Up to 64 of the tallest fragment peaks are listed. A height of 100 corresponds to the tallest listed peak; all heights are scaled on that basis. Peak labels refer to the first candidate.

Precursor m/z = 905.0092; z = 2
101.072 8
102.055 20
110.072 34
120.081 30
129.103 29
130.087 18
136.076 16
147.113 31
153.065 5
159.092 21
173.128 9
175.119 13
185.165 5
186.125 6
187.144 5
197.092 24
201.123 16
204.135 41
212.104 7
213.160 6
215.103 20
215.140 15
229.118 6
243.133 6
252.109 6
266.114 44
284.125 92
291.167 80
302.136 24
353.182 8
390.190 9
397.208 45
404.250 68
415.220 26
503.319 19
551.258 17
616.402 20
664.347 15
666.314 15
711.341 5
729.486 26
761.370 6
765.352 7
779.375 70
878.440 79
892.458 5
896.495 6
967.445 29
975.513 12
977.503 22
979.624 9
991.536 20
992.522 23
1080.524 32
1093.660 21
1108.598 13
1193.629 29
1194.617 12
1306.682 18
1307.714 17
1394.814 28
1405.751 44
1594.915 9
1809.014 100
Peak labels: 147.113: y1, 204.135: y2, 291.167: y3, 404.250: y4, 503.319: y5, 616.402: y6, 729.486: y7, 979.624: y9, 1093.660: y10, 1394.814: y13, 1594.915: y15, 215.103: b2, 302.136: b3, 415.220: b4, 967.445: b9, 1080.524: b10, 1193.629: b11, 1306.682: b12, 1405.751: b13, 129.103: y1-H2O, 130.087: y1-NH3, 186.125: y2-H2O, 197.092: b2-H2O, 284.125: b3-H2O, 397.208: b4-H2O, 896.495: prec-NH3^2, 1809.014: prec, 173.128: SL-CO internal, 185.165: LV-CO internal, 201.123: SL internal, 213.160: LV internal, 252.109: NH internal, 110.072: Imm-H
Best match: (ac)-ATSLSDVNHIILVLSGK (prob. 99%)
Mass error: -0.3 ppm
Matched intensity: 64%
Bond coverage: 13 of 16
Species: Trypanosoma brucei
Observed mass: 1808.004 Da
Order taken from the database: A1-T2, S5-V7

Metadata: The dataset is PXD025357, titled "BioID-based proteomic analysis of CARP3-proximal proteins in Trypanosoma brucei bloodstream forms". The sample was obtained from Trypanosoma brucei. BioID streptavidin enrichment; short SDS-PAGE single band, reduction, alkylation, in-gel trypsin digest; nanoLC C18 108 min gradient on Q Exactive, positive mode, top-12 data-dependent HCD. The sample: material: cells; time: bloodstream form. The proteins had been digested by trypsin. These spectra were measured on Q Exactive. Charge deconvolution was applied to those fragments whose charge was readable.